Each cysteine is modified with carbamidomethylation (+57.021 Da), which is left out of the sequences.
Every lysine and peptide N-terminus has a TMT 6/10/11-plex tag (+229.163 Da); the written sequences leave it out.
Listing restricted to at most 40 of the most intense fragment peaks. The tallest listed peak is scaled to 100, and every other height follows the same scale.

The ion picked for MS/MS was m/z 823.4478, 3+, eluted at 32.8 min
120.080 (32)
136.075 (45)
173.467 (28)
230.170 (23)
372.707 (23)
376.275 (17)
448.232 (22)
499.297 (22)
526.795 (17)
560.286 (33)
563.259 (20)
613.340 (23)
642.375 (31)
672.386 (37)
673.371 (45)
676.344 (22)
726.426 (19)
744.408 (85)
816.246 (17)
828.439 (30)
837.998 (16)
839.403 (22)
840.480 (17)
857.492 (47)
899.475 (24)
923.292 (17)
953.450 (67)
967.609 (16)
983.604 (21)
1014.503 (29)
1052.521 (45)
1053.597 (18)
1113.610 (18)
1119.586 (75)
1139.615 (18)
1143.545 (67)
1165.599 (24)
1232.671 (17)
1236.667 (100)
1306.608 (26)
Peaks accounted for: 499.297 -> y4, 613.340 -> y5 +N, 726.426 -> y6 +I, 526.795 -> y9++ +PTQ, 1139.615 -> y10 +S, 1236.667 -> y11 +P, 560.286 -> b3 +DSQ, 673.371 -> b4 +I, 744.408 -> b5 +A, 857.492 -> b6 +L, 1119.586 -> b8 +FD, 1232.671 -> b9 +L, 120.080 -> F immonium, 230.170 -> whole tag
First choice: DSQIALFDLPSPTQINPNLR
Certainty: confident, 99%
Modified residues: only the fixed ones
Chemical formula: C107[13C]4H179N28[15N]O34
Error: -2.4 ppm
Organism: Chaetomium thermophilum

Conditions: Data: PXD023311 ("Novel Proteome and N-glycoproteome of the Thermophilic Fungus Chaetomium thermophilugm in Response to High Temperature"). The biological material was derived from Thermochaetoides thermophila. The sample: strain: CGMCC 3.17990; material: mycelium; medium: CCM medium; time: 3 days growth; temperature: 30, 50 and 55 °C mixed in one TMT set; fraction: 11. Proteolysis: trypsin. Instrument: Q Exactive Plus; fragmentation: HCD.